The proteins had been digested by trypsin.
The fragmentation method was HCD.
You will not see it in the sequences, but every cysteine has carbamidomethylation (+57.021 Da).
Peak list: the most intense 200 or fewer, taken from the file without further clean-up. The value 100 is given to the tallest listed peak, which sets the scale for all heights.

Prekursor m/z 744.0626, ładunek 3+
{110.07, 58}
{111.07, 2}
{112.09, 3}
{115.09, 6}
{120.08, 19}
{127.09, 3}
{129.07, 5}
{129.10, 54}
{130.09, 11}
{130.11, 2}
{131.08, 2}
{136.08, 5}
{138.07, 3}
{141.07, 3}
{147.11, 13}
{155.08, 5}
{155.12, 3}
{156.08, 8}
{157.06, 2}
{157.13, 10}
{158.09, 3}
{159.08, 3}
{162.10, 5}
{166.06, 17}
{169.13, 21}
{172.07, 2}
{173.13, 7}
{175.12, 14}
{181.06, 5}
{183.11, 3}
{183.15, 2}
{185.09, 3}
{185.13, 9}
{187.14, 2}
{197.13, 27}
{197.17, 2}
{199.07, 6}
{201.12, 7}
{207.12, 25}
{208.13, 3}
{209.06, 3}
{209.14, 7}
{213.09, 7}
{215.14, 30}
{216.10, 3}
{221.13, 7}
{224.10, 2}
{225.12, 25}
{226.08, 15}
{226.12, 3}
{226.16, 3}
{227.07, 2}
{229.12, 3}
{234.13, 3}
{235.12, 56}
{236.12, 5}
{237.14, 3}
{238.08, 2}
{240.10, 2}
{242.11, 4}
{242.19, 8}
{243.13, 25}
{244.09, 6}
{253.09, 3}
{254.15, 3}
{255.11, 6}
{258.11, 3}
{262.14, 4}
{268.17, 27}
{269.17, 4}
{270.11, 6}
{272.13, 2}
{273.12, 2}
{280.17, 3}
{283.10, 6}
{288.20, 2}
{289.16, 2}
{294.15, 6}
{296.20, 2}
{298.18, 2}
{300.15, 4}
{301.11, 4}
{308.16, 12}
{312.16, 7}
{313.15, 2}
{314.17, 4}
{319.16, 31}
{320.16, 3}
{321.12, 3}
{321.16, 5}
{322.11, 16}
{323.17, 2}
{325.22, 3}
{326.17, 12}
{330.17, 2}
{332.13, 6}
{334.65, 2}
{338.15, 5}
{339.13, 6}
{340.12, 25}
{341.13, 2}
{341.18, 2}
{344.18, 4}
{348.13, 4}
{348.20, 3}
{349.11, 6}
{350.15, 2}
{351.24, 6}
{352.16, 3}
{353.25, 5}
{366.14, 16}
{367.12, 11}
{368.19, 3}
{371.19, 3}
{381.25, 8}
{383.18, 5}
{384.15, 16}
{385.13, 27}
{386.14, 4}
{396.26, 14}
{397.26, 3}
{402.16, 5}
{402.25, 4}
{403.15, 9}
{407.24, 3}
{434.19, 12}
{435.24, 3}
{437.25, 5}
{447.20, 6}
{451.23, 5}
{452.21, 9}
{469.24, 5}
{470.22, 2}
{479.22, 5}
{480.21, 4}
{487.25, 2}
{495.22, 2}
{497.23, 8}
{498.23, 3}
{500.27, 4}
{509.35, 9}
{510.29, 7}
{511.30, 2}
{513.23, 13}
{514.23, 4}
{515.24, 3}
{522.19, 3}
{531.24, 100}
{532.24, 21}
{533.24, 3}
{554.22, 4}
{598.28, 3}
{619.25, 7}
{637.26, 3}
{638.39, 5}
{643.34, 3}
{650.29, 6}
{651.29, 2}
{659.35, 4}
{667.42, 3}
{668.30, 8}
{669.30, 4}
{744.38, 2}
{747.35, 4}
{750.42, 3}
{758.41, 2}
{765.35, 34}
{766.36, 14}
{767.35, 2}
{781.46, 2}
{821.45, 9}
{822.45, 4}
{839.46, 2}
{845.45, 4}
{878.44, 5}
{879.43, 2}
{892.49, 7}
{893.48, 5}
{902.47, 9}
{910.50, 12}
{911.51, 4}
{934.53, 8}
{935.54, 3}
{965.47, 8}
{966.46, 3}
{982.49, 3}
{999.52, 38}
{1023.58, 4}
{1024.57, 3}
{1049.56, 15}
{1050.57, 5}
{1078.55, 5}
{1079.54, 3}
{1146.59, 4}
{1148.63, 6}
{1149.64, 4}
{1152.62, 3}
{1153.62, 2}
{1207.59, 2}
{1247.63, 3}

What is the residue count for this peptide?
The peptide has 21 residues.

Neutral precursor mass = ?
2229.166 Da = 3 × (m/z − 1.00728).

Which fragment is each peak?
110.07: H immonium; 111.07: H immonium M+1; 129.10: y1-H2O; 130.09: y1-NH3; 130.11: y1-H2O M+1; 147.11: y1; 216.10: a2; 226.08: b2-H2O; 227.07: b2-NH3; 244.09: b2; 262.14: y2; 268.17: int(PVA); 269.17: int(PVA) M+1; 270.11: int(PDG); 273.12: a3; 280.17: int(SLP-H2O); 283.10: b3-H2O; 298.18: int(SLP); 301.11: b3; 312.16: int(ELS-H2O); 314.17: int(AIE); 319.16: y3; 320.16: y3 M+1; 325.22: int(KPV); 330.17: int(ELS); 334.65: y6²⁺; 348.20: int(LPH); 350.15: int(HPD); 381.25: int(PVAI); 383.18: y7²⁺; 384.15: b4-H2O; 385.13: b4-NH3; 386.14: b4-NH3 M+1; 396.26: int(KPVA); 397.26: int(KPVA) M+1; 402.16: b4; 434.19: y4; 447.20: int(PHPD); 487.25: a5; 497.23: b5-H2O; 510.29: int(PVAIE); 511.30: int(PVAIE) M+1; 513.23: y5-H2O; 515.24: b5; 531.24: y5; 532.24: y5 M+1; 533.24: y5 M+2; 619.25: int(PHPDGD); 643.34: b6; 650.29: y6-H2O; 651.29: y6-H2O M+1; 668.30: y6; 669.30: y6 M+1; 747.35: y7-H2O; 765.35: y7; 766.36: y7 M+1; 767.35: y7 M+2; 821.45: b8-H2O; 822.45: b8-H2O M+1; 839.46: b8; 878.44: y8; 879.43: y8 M+1; 892.49: b9-H2O; 893.48: b9-NH3; 910.50: b9; 911.51: b9 M+1; 965.47: y9; 966.46: y9 M+1; 1023.58: b10; 1078.55: y10; 1152.62: b11; 1153.62: b11 M+1; 1207.59: y11

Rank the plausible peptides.
ENGTLKPVAIELSLPHPDGDK [0.99]

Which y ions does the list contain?
y1, y2, y3, y4, y5, y6, y7, y8, y9, y10 and y11.

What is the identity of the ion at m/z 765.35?
The m/z 765.35 peak is y7, meaning the last 7 residues (PHPDGDK), charge 1+.

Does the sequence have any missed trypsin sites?
No missed sites.